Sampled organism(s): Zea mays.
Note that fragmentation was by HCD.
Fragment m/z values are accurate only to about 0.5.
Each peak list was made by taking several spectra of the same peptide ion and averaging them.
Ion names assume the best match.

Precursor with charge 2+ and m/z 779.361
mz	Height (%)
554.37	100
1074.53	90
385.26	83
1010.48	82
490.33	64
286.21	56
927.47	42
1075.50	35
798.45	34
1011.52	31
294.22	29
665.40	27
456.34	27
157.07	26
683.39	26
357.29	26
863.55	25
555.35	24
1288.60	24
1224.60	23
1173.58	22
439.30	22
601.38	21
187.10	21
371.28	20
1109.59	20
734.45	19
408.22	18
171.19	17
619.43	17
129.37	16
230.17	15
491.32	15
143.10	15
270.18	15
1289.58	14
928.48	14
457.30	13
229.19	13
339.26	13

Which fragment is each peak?
m/z 294.22: y2
m/z 457.30: y3
m/z 554.37: y4
m/z 683.39: y5
m/z 798.45: y6
m/z 927.47: y7
m/z 1074.53: y8
m/z 1173.58: y9
m/z 1288.60: y10
m/z 157.07: b2
m/z 270.18: b3
m/z 385.26: b4
m/z 439.30: y3-H2O
m/z 665.40: y5-H2O
m/z 357.29: a4
m/z 456.34: a5
m/z 555.35: y4 M+1
m/z 928.48: y7 M+1
m/z 1075.50: y8 M+1
m/z 1289.58: y10 M+1

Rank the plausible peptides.
VGLDVFEDEPYM[Oxidation]K
Est. probability: 0.99
Close rivals: -